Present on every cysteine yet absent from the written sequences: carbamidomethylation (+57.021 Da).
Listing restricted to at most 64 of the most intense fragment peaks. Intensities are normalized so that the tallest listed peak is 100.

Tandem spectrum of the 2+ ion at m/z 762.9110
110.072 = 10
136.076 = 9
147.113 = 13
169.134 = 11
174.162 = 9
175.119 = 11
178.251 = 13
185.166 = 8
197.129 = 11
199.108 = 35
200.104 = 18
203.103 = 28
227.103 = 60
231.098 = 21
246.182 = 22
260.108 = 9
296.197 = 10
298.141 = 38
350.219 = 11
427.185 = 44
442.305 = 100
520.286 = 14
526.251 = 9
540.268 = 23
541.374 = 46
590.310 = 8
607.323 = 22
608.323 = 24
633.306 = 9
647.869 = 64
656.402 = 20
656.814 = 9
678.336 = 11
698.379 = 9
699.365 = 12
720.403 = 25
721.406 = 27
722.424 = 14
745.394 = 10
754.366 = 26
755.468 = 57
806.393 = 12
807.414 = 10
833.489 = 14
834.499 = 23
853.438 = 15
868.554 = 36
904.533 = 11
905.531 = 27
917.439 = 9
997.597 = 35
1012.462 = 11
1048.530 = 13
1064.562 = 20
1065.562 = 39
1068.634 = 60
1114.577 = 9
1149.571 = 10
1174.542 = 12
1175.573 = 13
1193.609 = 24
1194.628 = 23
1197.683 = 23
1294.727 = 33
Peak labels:
y1+	147.113
a2+	203.103
b2+	231.098
y2+	246.182
internal-VPV	296.197
internal-PEA	298.141
internal-EPEA	427.185
y4+	442.305
internal-PEAEI	540.268
y5+	541.374
y12++	647.869
y6+	656.402
y7+	755.468
y8+	868.554
y9+	997.597
y10+	1068.634
y11+	1197.683
y12+	1294.727
Rank 1: TEPEAEIVDVPVVK
Confidence: very strong, 99%
Other candidates: none
Mass error: -0.6 ppm; Intensity explained: 48%; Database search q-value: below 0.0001; Protein's organism: Caenorhabditis elegans; Neutral mass: 1523.807 Da

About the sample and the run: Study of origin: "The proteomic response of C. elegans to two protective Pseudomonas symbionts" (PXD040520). The sample derives from Caenorhabditis elegans. Sample details: material: whole body; genotype: wild type; treatment: Escherichia coli OP50 (control); time: 12 h post L4 (young adult); medium: peptone-free medium plates. Digestion: trypsin. Instrument and fragmentation method: Orbitrap Fusion Lumos, HCD.